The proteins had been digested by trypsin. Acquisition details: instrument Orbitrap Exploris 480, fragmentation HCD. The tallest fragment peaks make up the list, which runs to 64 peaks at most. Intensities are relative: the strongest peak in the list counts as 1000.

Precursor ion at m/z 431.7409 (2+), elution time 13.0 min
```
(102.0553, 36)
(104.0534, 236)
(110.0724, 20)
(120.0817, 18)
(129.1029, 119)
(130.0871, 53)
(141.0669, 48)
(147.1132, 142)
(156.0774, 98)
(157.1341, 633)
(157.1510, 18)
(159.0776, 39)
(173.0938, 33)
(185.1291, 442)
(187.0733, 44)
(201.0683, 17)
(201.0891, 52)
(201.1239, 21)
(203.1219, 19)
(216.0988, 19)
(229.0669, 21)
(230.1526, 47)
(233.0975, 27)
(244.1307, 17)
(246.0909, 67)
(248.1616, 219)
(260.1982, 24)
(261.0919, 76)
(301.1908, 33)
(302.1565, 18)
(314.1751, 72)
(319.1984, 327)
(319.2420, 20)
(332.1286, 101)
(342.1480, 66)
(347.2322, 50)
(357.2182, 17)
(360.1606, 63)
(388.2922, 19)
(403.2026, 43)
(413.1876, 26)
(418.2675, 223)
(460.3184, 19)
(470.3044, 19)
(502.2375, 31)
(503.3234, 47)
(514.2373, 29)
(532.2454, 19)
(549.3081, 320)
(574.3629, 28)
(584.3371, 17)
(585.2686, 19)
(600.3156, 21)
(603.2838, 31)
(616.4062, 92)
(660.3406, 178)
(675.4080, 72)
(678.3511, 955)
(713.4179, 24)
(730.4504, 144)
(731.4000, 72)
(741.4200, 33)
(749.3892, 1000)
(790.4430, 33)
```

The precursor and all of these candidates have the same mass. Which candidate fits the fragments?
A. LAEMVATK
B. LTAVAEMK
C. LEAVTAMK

LAEMVATK, labeled A. The b and y ions that match come to 9 for A, 2 for B and 4 for C.

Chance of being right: 0.99
Ions assigned:
- y7+, 749.39
- y6+, 678.35
- a2+, 157.13
- b2+, 185.13
- y3+, 319.20
- y5+, 549.31
- Imm-M, 104.05
- y4+, 418.27
- y2+, 248.16
- y6-H2O+, 660.34
- y1+, 147.11
- y1-H2O+, 129.10
- int AEM, 332.13
- int EM, 261.09
- b3+, 314.18
- int EMV-H2O, 342.15
- int EMV, 360.16
- y1-NH3+, 130.09
- int AE, 201.09
- y2-H2O+, 230.15
- int MVAT, 403.20
- Imm-E, 102.06
- int AT, 173.09
- y3-H2O+, 301.19
- int EM-CO, 233.10
- y4-NH3++, 201.12
- int MVA, 302.16